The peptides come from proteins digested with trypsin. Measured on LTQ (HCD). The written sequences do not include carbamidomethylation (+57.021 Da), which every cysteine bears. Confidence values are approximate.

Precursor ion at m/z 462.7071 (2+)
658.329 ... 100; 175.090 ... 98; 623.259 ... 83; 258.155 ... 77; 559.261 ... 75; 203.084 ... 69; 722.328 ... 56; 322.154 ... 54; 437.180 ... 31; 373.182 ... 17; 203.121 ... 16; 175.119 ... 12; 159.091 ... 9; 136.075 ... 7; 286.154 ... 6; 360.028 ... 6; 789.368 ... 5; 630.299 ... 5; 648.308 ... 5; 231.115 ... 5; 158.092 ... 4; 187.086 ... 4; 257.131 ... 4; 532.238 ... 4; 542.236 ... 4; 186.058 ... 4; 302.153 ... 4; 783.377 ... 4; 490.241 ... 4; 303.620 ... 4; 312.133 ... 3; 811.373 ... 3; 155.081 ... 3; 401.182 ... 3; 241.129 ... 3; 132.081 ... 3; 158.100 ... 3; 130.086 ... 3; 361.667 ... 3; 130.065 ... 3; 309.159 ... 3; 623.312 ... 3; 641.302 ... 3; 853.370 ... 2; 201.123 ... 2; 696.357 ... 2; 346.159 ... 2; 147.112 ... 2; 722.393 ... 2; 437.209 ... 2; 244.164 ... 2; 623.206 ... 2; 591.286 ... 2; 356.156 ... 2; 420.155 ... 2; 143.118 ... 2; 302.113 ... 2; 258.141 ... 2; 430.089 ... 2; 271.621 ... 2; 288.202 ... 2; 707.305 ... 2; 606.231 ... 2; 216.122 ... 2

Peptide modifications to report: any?
Yes, specifically oxidation on M6.

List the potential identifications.
  AMVWDM[+15.9949]R: 99%

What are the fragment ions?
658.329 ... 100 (y5-CH4SO); 175.090 ... 98 (a2); 623.259 ... 83 (y4); 258.155 ... 77 (y2-CH4SO); 559.261 ... 75 (y4-CH4SO); 203.084 ... 69 (b2); 722.328 ... 56 (y5); 322.154 ... 54 (y2); 437.180 ... 31 (y3); 373.182 ... 17 (y3-CH4SO); 203.121 ... 16 (int. MV-CO); 175.119 ... 12 (y1); 159.091 ... 9 (Imm-W); 136.075 ... 7 (?); 286.154 ... 6 (int. VW); 360.028 ... 6 (?); 789.368 ... 5 (y6-CH4SO); 630.299 ... 5 (?); 648.308 ... 5 (?); 231.115 ... 5 (int. MV); 158.092 ... 4 (y1-NH3); 187.086 ... 4 (?); 257.131 ... 4 (?); 532.238 ... 4 (?); 542.236 ... 4 (?); 186.058 ... 4 (?); 302.153 ... 4 (b3); 783.377 ... 4 (?); 490.241 ... 4 (?); 303.620 ... 4 (y4-NH3++); 312.133 ... 3 (y4++); 811.373 ... 3 (?); 155.081 ... 3 (?); 401.182 ... 3 (int. VWD); 241.129 ... 3 (?); 132.081 ... 3 (?); 158.100 ... 3 (?); 130.086 ... 3 (?); 361.667 ... 3 (y5++); 130.065 ... 3 (?); 309.159 ... 3 (?); 623.312 ... 3 (?); 641.302 ... 3 (?); 853.370 ... 2 (y6); 201.123 ... 2 (?); 696.357 ... 2 (?); 346.159 ... 2 (?); 147.112 ... 2 (?); 722.393 ... 2 (?); 437.209 ... 2 (?); 244.164 ... 2 (?); 623.206 ... 2 (?); 591.286 ... 2 (?); 356.156 ... 2 (?); 420.155 ... 2 (y3-NH3); 143.118 ... 2 (?); 302.113 ... 2 (int. WD); 258.141 ... 2 (?); 430.089 ... 2 (?); 271.621 ... 2 (?); 288.202 ... 2 (?); 707.305 ... 2 (?); 606.231 ... 2 (y4-NH3); 216.122 ... 2 (?)

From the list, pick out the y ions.
y1, y2, y3, y4, y5 and y6.

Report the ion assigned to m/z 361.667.
What appears at m/z 361.667 is y5++, namely the last 5 residues (VWDMR), charge 2+.

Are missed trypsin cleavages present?
None were missed.

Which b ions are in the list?
b2 and b3.